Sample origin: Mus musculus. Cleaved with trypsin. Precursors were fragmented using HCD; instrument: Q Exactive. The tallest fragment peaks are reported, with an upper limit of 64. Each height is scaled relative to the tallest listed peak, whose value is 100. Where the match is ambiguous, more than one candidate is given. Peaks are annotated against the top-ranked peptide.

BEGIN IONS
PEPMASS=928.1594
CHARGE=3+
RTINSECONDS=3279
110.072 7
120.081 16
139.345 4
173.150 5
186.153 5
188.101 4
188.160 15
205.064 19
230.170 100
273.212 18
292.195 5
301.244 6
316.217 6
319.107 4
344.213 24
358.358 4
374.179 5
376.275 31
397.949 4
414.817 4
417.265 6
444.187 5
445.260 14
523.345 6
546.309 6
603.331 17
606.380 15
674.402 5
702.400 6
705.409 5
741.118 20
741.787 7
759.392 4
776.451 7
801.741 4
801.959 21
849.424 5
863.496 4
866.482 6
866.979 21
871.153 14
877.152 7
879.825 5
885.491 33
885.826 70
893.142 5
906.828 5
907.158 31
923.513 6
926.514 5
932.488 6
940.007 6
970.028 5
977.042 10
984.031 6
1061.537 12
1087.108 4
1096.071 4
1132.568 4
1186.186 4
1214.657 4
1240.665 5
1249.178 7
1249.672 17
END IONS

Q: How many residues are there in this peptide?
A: Peptide length = 18 residues.

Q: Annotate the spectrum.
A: cleaved tag = 230.170 | y1+ = 376.275 | b1+ = 344.213 | b11++ = 801.959 | b4+ = 603.331 | F immonium = 120.081 | y3-CH4SO+ = 606.380 | b2+ = 445.260 | b8+ = 1061.537 | y2+ = 523.345 | b7+ = 932.488 | b3+ = 546.309 | b5+ = 702.400 | a1+ = 316.217 | a2+ = 417.265 | b13++ = 940.007 | b12++ = 866.482 | a5+ = 674.402 | precursor-CH4SO+++ = 906.828 | b9+ = 1132.568

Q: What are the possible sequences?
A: [+229.1629]-NTTGVTEEALK[+229.1629]EFSM[+15.9949]M[+15.9949]FK[+229.1629]
Match probability: 0.99

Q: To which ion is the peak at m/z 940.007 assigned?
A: m/z 940.007 is assigned as b13++, that is, the first 13 residues (NTTGVTEEALKEF), charge 2+.

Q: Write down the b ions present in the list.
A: b1, b2, b3, b4, b5, b7, b8, b9, b11, b12 and b13.

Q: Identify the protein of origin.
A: Spectrin alpha chain, non-erythrocytic 1 (Sptan1, P16546), residues 2316 to 2333.

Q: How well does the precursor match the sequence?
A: Using the theoretical m/z of 928.1585, one obtains an error of +0.9 ppm.